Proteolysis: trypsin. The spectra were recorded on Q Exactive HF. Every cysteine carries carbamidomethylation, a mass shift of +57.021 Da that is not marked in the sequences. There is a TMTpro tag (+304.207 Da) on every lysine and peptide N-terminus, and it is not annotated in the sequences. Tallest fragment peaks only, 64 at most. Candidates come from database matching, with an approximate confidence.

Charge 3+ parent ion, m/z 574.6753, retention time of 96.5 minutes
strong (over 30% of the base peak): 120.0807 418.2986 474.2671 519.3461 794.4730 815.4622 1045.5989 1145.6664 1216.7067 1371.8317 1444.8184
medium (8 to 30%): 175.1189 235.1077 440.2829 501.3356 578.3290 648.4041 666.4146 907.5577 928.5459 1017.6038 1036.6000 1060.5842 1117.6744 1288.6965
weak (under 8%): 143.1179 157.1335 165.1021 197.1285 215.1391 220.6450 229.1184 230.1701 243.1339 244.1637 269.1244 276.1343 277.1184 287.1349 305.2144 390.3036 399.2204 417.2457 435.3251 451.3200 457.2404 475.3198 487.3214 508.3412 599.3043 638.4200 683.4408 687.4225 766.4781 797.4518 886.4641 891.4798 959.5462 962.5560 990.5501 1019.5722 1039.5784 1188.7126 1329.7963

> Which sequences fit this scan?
{"ITFQLELVGLER": "99%"}

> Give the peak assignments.
175.1189  y1
417.2457  y3
474.2671  y4
815.4622  y7
928.5459  y8
418.2986  b1
519.3461  b2
666.4146  b3
794.4730  b4
907.5577  b5
1036.6000  b6
287.1349  y2-17
457.2404  y4-17
797.4518  y7-18
1039.5784  y9-17
501.3356  b2-18
648.4041  b3-18
1019.5722  b6-17
390.3036  a1
638.4200  a3
766.4781  a4
215.1391  int. LE-28
243.1339  int. LE
276.1343  int. FQ
399.2204  int. ELVG
120.0807  imm. F
305.2144  intact tag